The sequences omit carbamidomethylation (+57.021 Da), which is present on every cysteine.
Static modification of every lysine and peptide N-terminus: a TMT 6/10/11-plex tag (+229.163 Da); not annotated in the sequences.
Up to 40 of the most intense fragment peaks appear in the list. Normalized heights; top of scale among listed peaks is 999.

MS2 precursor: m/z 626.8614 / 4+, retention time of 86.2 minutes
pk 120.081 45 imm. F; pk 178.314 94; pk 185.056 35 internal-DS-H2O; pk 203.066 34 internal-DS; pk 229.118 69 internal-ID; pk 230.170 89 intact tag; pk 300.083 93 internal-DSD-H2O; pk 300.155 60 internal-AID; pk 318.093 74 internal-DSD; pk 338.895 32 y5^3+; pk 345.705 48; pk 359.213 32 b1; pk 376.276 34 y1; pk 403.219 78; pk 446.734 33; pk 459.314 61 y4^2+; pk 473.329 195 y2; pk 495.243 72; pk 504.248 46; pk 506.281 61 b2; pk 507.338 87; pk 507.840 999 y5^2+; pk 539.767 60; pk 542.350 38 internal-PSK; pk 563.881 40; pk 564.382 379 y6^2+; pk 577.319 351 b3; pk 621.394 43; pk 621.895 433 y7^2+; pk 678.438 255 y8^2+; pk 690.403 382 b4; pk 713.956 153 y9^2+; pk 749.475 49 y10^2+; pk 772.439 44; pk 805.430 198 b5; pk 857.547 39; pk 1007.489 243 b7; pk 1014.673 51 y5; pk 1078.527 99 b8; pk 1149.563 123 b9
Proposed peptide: EFAIDSDAALDLPSKPK (prob. 0.99)
PTMs: only the fixed ones
Molecular formula: C105[13C]12H189N22[15N]3O34
Theoretical neutral mass: 2503.4142 Da
Precursor error: +0.9 ppm
Bond coverage: 14 of 16
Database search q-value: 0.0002
Measured neutral mass: 2503.416 Da
Residues the ladder does not order: S6-D7, S14-K15

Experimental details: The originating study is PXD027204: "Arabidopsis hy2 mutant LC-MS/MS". Species sampled: Arabidopsis thaliana. Recorded for this sample: strain: Col-4; material: seedlings; genotype: wild type; medium: half-strength Murashige and Skoog, 1% sucrose, agar; fraction: 5. Digestion was done with trypsin. Instrument = Orbitrap Fusion Lumos; fragmentation = HCD.